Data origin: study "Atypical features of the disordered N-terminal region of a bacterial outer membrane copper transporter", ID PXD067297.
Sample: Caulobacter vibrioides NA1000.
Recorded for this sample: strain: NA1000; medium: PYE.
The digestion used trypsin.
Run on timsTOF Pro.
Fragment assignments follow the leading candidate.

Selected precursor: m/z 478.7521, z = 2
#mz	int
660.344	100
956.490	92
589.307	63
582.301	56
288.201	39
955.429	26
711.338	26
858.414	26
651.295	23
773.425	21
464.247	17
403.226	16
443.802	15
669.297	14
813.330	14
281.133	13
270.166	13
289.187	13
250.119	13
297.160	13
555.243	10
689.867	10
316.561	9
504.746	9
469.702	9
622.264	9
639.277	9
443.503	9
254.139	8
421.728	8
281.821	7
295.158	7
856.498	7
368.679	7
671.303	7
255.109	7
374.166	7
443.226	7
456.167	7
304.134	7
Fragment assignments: y2 (288.201) | y3 (403.226) | y4 (589.307) | y4++ (295.158) | y5 (660.344) | y6 (773.425) | b4 (297.160) | b7 (669.297) | b7-H2O (651.295) | prec (956.490)
Candidate: GS(-18.01)GIAWDLR, probable, 85%
Mods: dehydration on S2
Chemical formula: C43H65N13O12
Calculated monoisotopic mass: 955.4876 Da
Precursor error: +2.2 ppm